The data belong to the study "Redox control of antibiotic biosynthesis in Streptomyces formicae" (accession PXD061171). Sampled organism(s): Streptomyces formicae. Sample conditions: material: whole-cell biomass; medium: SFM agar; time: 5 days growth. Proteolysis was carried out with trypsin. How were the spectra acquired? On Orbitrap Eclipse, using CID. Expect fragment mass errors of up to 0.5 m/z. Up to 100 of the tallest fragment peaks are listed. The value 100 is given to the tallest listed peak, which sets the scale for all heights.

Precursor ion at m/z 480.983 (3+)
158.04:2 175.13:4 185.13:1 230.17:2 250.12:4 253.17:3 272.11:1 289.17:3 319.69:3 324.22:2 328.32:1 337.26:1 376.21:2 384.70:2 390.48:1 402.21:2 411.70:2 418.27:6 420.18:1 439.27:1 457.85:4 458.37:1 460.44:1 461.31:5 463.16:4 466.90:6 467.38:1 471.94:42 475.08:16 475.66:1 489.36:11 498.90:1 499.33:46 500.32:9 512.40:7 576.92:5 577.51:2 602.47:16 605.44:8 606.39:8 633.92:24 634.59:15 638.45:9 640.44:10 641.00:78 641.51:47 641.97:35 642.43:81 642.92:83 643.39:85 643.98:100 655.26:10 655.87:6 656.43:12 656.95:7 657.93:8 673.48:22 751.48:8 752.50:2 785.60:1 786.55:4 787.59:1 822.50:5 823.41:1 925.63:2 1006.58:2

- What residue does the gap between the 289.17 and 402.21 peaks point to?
  Spacing 113.04 -> leucine or isoleucine (L/I), residue mass 113.08.

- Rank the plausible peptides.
  (tmtpro)-IALALRPLGGR
ID confidence: 99%
Alternatives: nothing close

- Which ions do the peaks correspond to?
  499.33 y5
471.94 b6²⁺
633.92 b10²⁺
673.48 b4
602.47 b3
475.08 precursor-H2O³⁺
656.43 b4-NH3
489.36 b2
500.32 y5 iso1
638.45 y6-NH3
751.48 y7-NH3
605.44 b9²⁺
512.40 y10²⁺
418.27 b1
822.50 y8-NH3
461.31 a2
576.92 b8²⁺
786.55 b5
250.12 y5²⁺
175.13 y1
289.17 y3
402.21 y4
752.50 y7-NH3 iso1
787.59 b5 iso1
823.41 y8-NH3 iso1

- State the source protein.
  TIGR03089 family protein (J4032_32200, A0ABY3WSA2), residues 120 to 130 (not unique: other genes encoding it, 1).

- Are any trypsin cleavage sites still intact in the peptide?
  There are none.

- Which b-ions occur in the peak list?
  b1, b2, b3, b4, b5, b6, b8, b9 and b10.